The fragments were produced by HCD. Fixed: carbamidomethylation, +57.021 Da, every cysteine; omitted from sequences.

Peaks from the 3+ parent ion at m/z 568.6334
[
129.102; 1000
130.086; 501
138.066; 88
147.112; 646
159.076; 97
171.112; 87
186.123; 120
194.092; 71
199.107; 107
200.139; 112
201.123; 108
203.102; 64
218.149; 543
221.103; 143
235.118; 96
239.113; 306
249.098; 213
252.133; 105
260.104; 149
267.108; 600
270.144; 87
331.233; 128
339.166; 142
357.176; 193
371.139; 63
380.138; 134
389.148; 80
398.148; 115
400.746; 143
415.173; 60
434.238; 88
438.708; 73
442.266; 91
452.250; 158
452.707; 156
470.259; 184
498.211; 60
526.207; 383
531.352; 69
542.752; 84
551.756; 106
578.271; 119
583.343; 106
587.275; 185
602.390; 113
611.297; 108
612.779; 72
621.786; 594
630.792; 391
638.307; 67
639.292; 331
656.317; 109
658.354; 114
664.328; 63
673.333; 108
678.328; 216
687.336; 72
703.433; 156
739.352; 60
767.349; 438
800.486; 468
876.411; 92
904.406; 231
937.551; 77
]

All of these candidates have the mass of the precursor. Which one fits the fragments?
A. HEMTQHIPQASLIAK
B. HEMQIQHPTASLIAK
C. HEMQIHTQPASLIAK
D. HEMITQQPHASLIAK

B fits best. A count of matched b and y ions gives 11 for A, 20 for B, 13 for C and 11 for D.

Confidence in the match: 99%
Identified fragments: y1-H2O (129.10); y1-NH3 (130.09); y1 (147.11); AS internal (159.08); PT-CO internal (171.11); PT internal (199.11); y2-H2O (200.14); y2-NH3 (201.12); y2 (218.15); HP internal (235.12); a2 (239.11); b2-H2O (249.10); PTA-H2O internal (252.13); MQ internal (260.10); b2 (267.11); PTA internal (270.14); y3 (331.23); PTAS internal (357.18); EMQ-H2O internal (371.14); b3-H2O (380.14); EMQ internal (389.15); b3 (398.15); y8²⁺ (400.75); b7²⁺ (452.71); PTASL internal (470.26); a4 (498.21); b4 (526.21); y5 (531.35); b9-H2O²⁺ (542.75); b9²⁺ (551.76); b10-H2O²⁺ (578.27); PTASLI internal (583.34); b10²⁺ (587.28); y6 (602.39); a5 (611.30); b11-H2O²⁺ (621.79); b11²⁺ (630.79); b5 (639.29); b12-H2O²⁺ (678.33); b12²⁺ (687.34); y7 (703.43); a6 (739.35); b6 (767.35); y8 (800.49); a7 (876.41); b7 (904.41); y9 (937.55)